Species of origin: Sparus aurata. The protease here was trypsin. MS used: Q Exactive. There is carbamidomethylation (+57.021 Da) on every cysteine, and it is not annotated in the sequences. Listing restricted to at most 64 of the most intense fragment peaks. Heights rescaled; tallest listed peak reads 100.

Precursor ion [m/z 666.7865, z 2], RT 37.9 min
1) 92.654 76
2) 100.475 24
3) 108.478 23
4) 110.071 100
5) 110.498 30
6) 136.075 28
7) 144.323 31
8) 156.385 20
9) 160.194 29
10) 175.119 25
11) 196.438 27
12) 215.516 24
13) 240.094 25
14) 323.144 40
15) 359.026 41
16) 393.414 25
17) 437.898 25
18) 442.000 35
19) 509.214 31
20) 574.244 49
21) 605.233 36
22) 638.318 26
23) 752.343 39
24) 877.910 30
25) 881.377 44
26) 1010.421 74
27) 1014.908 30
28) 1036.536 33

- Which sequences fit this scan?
  1. ANHEEDLMSMR, secure

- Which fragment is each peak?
  110.071 -> Imm-H, 175.119 -> y1+, 323.144 -> b3+, 574.244 -> y9++, 752.343 -> y6+, 881.377 -> y7+, 1010.421 -> y8+

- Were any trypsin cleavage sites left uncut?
  No.